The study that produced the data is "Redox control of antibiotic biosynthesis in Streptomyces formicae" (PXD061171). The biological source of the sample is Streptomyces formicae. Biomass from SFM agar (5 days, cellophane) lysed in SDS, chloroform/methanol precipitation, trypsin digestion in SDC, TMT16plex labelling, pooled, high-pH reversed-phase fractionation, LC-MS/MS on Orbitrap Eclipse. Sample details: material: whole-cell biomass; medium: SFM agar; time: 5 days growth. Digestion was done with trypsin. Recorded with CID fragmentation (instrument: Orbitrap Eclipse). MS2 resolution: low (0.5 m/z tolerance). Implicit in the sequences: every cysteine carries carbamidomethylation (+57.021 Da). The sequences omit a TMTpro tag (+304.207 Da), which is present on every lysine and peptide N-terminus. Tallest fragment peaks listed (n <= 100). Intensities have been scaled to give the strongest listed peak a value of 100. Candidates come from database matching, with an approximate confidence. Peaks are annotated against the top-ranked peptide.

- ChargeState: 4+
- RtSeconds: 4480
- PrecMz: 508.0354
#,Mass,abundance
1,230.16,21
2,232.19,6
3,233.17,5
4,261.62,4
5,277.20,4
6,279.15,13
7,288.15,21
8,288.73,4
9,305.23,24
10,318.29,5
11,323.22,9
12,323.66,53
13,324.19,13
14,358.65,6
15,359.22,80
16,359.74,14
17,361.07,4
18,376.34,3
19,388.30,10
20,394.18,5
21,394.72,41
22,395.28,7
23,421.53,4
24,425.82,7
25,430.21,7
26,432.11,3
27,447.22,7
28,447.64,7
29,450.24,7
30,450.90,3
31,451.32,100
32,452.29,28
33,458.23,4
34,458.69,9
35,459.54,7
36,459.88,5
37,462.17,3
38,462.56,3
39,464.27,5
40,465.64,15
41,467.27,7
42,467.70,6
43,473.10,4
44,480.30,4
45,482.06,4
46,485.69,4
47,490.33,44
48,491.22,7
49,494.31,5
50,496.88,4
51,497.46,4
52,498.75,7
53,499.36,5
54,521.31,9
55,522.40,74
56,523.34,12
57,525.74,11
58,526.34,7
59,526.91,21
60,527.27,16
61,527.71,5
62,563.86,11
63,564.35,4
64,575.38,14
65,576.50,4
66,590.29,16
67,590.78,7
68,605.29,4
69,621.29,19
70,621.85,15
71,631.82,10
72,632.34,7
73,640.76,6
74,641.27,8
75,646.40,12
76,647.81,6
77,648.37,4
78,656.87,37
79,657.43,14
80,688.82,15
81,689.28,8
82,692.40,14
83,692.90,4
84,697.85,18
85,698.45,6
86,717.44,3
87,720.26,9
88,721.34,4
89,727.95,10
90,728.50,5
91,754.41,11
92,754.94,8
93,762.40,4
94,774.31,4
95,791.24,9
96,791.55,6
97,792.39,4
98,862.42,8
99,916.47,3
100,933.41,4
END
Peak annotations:
- 451.32: y(1)
- 522.40: y(2)
- 490.33: y(6)^2
- 563.86: y(7)^2
- 621.29: y(8)^2
- 656.87: y(9)^2
- 692.40: y(10)^2
- 727.95: y(11)^2
- 376.34: b(1)
- 447.22: b(2)
- 575.38: b(3)
- 646.40: b(4)
- 717.44: b(5)
- 359.22: b(5)^2
- 394.72: b(6)^2
- 525.74: b(8)^2
- 590.29: b(9)^2
- 697.85: b(11)^2
- 754.41: b(12)^2
- 631.82: b(10)-H2O^2
- 523.34: y(2) 13C
- 576.50: b(3) 13C
Best hit: AAQAAADFETNLAK (confident, 99%)
PTMs: only the fixed ones
Molecular formula: C77[13C]14H147N19[15N]4O28
Calculated monoisotopic mass: 2028.1137 Da
Error: -0.6 ppm
Bond coverage: 12 of 13
Observed mass: 2028.112 Da